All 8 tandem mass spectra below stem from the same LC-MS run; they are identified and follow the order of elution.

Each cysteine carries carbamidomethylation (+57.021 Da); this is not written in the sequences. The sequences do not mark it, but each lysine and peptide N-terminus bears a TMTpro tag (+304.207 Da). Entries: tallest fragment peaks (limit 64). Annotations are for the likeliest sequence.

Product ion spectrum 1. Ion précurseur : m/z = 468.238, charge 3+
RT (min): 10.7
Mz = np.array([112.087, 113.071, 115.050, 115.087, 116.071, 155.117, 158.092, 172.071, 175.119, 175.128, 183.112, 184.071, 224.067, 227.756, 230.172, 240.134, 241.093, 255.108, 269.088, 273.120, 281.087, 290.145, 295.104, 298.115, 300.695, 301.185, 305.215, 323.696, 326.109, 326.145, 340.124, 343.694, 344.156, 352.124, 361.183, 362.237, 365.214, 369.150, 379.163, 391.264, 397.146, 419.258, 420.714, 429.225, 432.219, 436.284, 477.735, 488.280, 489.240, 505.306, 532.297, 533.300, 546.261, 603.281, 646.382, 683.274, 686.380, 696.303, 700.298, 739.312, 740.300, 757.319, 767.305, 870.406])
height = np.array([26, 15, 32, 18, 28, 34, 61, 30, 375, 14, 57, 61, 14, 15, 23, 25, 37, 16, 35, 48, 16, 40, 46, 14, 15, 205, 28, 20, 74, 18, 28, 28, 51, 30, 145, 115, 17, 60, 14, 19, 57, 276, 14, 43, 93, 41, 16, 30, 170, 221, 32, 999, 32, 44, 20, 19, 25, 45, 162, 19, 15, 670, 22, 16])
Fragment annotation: [(175.12, "y_1"), (290.15, "y_2"), (361.18, "y_3"), (432.22, "y_4"), (489.24, "y_5"), (546.26, "y_6"), (603.28, "y_7"), (700.30, "y_8"), (757.32, "y_9"), (379.16, "y_9^2+"), (870.41, "y_10"), (362.24, "b_1"), (419.26, "b_2"), (533.30, "b_3"), (646.38, "b_4"), (158.09, "y_1-17"), (273.12, "y_2-17"), (344.16, "y_3-17"), (683.27, "y_8-17"), (739.31, "y_9-18"), (740.30, "y_9-17"), (686.38, "b_5-17"), (391.26, "a_2"), (505.31, "a_3"), (115.05, "internal-GG"), (172.07, "internal-GN"), (269.09, "internal-GD[Dehydrated]GG"), (112.09, "R-17 immonium"), (305.22, "intact tag")]
Proposed peptide: GGNIGD[Dehydrated]GGGAADR
Conf.: 0.90
Modified residues: dehydration on D6
Chemical formula: C50[13C]7H92N18[15N]2O21
Monoisotopic mass: 1401.6921 Da
From protein: Transitional endoplasmic reticulum ATPase (VCP, P55072)
Organism: Homo sapiens

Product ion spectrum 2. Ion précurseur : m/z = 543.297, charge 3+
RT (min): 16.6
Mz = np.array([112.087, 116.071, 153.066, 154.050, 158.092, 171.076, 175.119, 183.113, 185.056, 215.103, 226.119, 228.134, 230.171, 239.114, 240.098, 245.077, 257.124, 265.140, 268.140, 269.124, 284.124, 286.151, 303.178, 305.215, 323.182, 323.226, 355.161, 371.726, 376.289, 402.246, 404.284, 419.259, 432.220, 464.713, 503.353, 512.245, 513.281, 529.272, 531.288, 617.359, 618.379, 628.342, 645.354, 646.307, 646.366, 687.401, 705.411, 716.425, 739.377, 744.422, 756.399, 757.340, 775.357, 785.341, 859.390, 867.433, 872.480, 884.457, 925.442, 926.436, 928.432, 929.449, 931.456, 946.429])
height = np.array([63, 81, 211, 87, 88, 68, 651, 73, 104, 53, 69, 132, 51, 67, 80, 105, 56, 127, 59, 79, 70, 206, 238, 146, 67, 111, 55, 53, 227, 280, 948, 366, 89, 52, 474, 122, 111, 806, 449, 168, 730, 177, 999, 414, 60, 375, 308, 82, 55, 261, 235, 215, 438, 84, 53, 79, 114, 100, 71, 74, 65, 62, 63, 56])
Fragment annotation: [(175.12, "y_1"), (432.22, "y_4"), (529.27, "y_5"), (265.14, "y_5^2+"), (628.34, "y_6"), (756.40, "y_7"), (884.46, "y_8"), (419.26, "b_2"), (645.35, "b_4"), (744.42, "b_5"), (872.48, "b_6"), (158.09, "y_1-17"), (286.15, "y_2-18"), (512.25, "y_5-17"), (739.38, "y_7-17"), (867.43, "y_8-17"), (617.36, "a_4"), (716.43, "a_5"), (226.12, "internal-PAG"), (284.12, "internal-GPE"), (355.16, "internal-PAGE"), (112.09, "R-17 immonium"), (305.22, "intact tag")]
Proposed peptide: GGPEVQQVPAGER
Conf.: 0.99
Modified residues: only the fixed ones
Chemical formula: C63[13C]7H115N19[15N]2O23
Monoisotopic mass: 1626.8650 Da
From protein: Fatty acid synthase (FASN, P49327)
Organism: Homo sapiens

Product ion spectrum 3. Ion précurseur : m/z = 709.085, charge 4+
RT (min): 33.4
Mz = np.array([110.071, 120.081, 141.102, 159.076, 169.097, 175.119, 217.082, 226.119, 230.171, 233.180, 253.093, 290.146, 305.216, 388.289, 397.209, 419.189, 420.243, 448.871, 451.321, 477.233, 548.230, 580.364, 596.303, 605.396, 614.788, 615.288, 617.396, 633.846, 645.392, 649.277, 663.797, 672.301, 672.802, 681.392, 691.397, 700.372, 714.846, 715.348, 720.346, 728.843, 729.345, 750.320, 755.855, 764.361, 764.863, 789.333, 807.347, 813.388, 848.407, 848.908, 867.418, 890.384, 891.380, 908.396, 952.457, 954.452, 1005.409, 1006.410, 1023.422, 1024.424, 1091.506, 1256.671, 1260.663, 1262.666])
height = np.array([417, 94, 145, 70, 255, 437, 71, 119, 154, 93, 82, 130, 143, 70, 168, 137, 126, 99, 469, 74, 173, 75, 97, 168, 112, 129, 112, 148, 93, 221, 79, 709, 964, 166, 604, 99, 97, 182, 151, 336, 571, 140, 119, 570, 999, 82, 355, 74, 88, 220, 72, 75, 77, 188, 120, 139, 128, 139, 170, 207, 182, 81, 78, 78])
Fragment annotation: [(175.12, "y_1"), (290.15, "y_2"), (419.19, "y_3"), (548.23, "y_4"), (649.28, "y_5"), (750.32, "y_6"), (807.35, "y_7"), (908.40, "y_8"), (1023.42, "y_9"), (420.24, "b_1"), (720.35, "b_4"), (867.42, "b_5"), (954.45, "b_6"), (1091.51, "b_7"), (614.79, "b_8^2+"), (672.30, "b_9^2+"), (728.84, "b_10^2+"), (764.36, "b_11^2+"), (848.41, "b_13^2+"), (789.33, "y_7-18"), (890.38, "y_8-18"), (1005.41, "y_9-18"), (755.86, "b_11-17^2+"), (141.10, "internal-AP-28"), (159.08, "internal-TG"), (169.10, "internal-AP"), (217.08, "internal-DT"), (253.09, "internal-HD"), (397.21, "internal-DLAP"), (110.07, "H immonium"), (120.08, "F immonium"), (305.22, "intact tag"), (615.29, "b_8^2+ 13C"), (672.80, "b_9^2+ 13C"), (729.35, "b_10^2+ 13C"), (764.86, "b_11^2+ 13C"), (848.91, "b_13^2+ 13C"), (891.38, "y_8-18 13C"), (1006.41, "y_9-18 13C"), (1024.42, "y_9 13C")]
Proposed peptide: DNGEFSHHDLAPALDTGTTEEDR picked at isotope +2
Conf.: 0.99
Modified residues: only the fixed ones
Chemical formula: C112[13C]7H180N32[15N]2O46
Monoisotopic mass: 2830.2966 Da
From protein: Nuclear pore complex protein Nup107 (NUP107, P57740)
Organism: Homo sapiens

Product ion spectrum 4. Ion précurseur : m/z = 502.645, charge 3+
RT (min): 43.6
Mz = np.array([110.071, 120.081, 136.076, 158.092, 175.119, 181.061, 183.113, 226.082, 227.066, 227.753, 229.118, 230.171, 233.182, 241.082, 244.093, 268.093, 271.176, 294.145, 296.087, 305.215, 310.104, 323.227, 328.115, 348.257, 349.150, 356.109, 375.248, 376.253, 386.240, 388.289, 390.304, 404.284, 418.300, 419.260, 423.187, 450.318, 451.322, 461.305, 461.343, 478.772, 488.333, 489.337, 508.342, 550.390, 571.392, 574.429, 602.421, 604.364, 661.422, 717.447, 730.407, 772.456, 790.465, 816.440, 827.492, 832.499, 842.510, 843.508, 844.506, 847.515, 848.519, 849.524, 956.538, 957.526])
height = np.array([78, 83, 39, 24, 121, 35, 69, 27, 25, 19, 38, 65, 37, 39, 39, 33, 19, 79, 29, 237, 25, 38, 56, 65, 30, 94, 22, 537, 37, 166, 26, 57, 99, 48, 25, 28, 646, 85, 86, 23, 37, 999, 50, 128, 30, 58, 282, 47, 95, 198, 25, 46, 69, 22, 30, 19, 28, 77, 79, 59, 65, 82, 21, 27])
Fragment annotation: [(451.32, "y_1"), (550.39, "y_2"), (661.42, "y_3"), (376.25, "b_1"), (489.34, "b_2"), (602.42, "b_3"), (717.45, "b_4"), (956.54, "b_6"), (772.46, "y_4-17"), (386.24, "y_4-18^2+"), (827.49, "b_5-18"), (348.26, "a_1"), (461.34, "a_2"), (574.43, "a_3"), (229.12, "internal-ID"), (244.09, "internal-DQ"), (305.22, "intact tag")]
Proposed peptide: ALIDQE[Dehydrated]VK
Conf.: 0.85
Modified residues: dehydration on E6
Chemical formula: C56[13C]14H118N12[15N]4O19
Monoisotopic mass: 1504.9110 Da
From protein: Acyl-protein thioesterase 1 (LYPLA1, O75608)
Organism: Homo sapiens

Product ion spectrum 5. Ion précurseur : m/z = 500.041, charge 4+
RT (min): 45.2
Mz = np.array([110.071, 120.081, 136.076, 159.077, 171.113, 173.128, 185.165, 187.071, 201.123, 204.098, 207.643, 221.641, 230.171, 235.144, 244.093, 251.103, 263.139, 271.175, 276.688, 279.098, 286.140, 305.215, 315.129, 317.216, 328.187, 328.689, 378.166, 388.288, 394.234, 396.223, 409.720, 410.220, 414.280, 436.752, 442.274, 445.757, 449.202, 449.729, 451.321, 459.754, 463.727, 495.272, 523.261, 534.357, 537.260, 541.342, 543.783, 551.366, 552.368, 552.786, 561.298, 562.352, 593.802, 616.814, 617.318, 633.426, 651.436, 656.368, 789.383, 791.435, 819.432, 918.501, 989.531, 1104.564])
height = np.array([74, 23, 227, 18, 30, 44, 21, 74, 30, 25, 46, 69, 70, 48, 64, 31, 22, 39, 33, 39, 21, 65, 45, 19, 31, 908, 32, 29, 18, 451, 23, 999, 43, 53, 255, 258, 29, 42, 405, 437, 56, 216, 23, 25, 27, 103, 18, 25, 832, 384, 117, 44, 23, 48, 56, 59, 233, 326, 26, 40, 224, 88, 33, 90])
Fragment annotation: [(451.32, "y_1"), (552.37, "y_2"), (276.69, "y_2^2+"), (651.44, "y_3"), (442.27, "b_1"), (221.64, "b_1^2+"), (541.34, "b_2"), (271.18, "b_2^2+"), (656.37, "b_3"), (328.69, "b_3^2+"), (819.43, "b_4"), (410.22, "b_4^2+"), (918.50, "b_5"), (459.75, "b_5^2+"), (989.53, "b_6"), (495.27, "b_6^2+"), (1104.56, "b_7"), (552.79, "b_7^2+"), (616.81, "b_8^2+"), (534.36, "y_2-18"), (633.43, "y_3-18"), (317.22, "y_3-18^2+"), (543.78, "b_7-18^2+"), (414.28, "a_1"), (791.44, "a_4"), (159.08, "internal-AD-28"), (171.11, "internal-VA"), (173.13, "internal-VT-28"), (187.07, "internal-AD"), (201.12, "internal-VT"), (235.14, "internal-YV-28"), (244.09, "internal-DQ"), (251.10, "internal-DY-28"), (263.14, "internal-YV"), (279.10, "internal-DY"), (286.14, "internal-VAD"), (315.13, "internal-ADQ"), (378.17, "internal-VDY"), (449.20, "internal-DYVA"), (110.07, "H immonium"), (136.08, "Y immonium"), (305.22, "intact tag"), (617.32, "b_8^2+ 13C")]
Proposed peptide: HVDYVADQIVTK picked at isotope +1
Conf.: 0.99
Modified residues: only the fixed ones
Chemical formula: C78[13C]14H148N18[15N]4O26
Monoisotopic mass: 1995.1286 Da
From protein: DNA topoisomerase 2-alpha (TOP2A, P11388)
Organism: Homo sapiens

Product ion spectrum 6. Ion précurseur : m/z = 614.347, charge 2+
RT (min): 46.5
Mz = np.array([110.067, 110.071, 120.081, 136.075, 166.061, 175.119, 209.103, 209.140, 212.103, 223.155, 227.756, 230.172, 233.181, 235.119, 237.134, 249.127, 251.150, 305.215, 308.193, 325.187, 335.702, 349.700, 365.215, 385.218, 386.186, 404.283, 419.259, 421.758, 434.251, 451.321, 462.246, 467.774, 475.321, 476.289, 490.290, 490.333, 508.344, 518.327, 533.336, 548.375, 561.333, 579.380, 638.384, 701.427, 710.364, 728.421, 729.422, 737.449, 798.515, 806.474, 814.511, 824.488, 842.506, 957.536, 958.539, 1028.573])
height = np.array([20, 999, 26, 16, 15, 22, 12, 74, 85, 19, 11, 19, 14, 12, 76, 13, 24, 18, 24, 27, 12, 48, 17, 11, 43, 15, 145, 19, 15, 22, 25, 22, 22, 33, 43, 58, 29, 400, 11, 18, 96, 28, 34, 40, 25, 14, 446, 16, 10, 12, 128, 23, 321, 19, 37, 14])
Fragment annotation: [(249.13, "y_2"), (386.19, "y_3"), (710.36, "y_6"), (419.26, "b_1"), (518.33, "b_2"), (729.42, "b_4"), (842.51, "b_5"), (490.29, "b_6^2+"), (824.49, "b_5-18"), (490.33, "a_2"), (701.43, "a_4"), (814.51, "a_5"), (209.14, "internal-HV-28"), (212.10, "internal-PN"), (223.16, "internal-LH-28"), (237.13, "internal-HV"), (251.15, "internal-LH"), (325.19, "internal-PNL"), (462.25, "internal-PNLH"), (110.07, "H immonium"), (305.22, "intact tag")]
Proposed peptide: NVPNLHVM
Conf.: 0.95
Modified residues: only the fixed ones
Chemical formula: C48[13C]7H91N13[15N]2O14S
Monoisotopic mass: 1226.6766 Da

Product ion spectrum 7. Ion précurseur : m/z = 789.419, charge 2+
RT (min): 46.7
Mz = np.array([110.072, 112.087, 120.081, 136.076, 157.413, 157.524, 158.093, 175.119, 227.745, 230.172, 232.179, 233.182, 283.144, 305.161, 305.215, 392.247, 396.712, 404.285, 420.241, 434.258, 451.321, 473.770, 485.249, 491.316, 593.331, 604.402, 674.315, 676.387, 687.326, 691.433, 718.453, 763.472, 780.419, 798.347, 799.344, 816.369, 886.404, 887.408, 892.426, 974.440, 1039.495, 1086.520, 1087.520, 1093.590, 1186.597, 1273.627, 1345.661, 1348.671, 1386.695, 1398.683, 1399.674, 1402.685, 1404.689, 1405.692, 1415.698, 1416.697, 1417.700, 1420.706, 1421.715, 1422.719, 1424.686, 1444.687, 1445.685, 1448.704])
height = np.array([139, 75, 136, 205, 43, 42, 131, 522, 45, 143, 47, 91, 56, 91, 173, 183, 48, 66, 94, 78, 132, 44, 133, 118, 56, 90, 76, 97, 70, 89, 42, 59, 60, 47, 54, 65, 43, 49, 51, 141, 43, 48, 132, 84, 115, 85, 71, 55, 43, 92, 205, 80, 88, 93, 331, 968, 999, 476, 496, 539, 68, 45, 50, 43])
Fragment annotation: [(175.12, "y_1"), (485.25, "y_3"), (886.40, "y_7"), (1086.52, "y_9"), (392.25, "b_1"), (491.32, "b_2"), (604.40, "b_3"), (691.43, "b_4"), (158.09, "y_1-17"), (305.16, "y_2-17"), (798.35, "y_6-17"), (112.09, "R-17 immonium"), (120.08, "F immonium"), (136.08, "Y immonium"), (305.22, "intact tag"), (799.34, "y_6-17 13C"), (887.41, "y_7 13C"), (1087.52, "y_9 13C")]
Proposed peptide: SVLSANSEYFR picked at isotope +1
Conf.: 0.99
Modified residues: only the fixed ones
Chemical formula: C64[13C]7H110N16[15N]2O22
Monoisotopic mass: 1575.8218 Da
From protein: Zinc finger and BTB domain-containing protein 11 (ZBTB11, O95625)
Organism: Homo sapiens

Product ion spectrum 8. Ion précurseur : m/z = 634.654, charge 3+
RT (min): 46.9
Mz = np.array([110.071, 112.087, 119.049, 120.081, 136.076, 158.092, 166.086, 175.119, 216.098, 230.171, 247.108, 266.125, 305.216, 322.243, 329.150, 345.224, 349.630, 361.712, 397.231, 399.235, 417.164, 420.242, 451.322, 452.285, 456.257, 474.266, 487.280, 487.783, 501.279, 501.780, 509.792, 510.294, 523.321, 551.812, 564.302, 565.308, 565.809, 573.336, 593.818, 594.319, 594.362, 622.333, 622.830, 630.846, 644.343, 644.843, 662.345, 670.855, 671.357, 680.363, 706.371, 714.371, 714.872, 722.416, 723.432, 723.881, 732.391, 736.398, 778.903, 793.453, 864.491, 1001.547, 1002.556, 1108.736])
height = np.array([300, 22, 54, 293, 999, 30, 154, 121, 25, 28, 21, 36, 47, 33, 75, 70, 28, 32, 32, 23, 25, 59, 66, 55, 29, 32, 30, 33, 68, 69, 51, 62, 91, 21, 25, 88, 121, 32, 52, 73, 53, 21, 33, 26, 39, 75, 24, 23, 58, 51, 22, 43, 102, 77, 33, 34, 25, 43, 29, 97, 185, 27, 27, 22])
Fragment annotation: [(166.09, "y_1"), (329.15, "y_2"), (452.29, "b_1"), (523.32, "b_2"), (594.36, "b_3"), (722.42, "b_4"), (793.45, "b_5"), (864.49, "b_6"), (1001.55, "b_7"), (501.28, "b_7^2+"), (565.31, "b_8^2+"), (593.82, "b_9^2+"), (644.34, "b_10^2+"), (670.86, "b_11-18^2+"), (714.37, "b_12-18^2+"), (216.10, "internal-SQ"), (266.13, "internal-HQ"), (110.07, "H immonium"), (120.08, "F immonium"), (136.08, "Y immonium"), (305.22, "intact tag"), (501.78, "b_7^2+ 13C"), (565.81, "b_8^2+ 13C"), (594.32, "b_9^2+ 13C"), (1002.56, "b_7 13C")]
Proposed peptide: FAAQAAHQGTASQYF
Conf.: 0.99
Modified residues: only the fixed ones
Chemical formula: C80[13C]7H125N21[15N]2O25
Monoisotopic mass: 1900.9393 Da
From protein: Copine-1 (CPNE1, Q99829)
Organism: Homo sapiens

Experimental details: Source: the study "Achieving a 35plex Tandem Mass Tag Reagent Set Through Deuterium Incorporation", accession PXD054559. The sample comes from Homo sapiens. The sample: material: cells. The protease used was trypsin. Acquired with HCD fragmentation.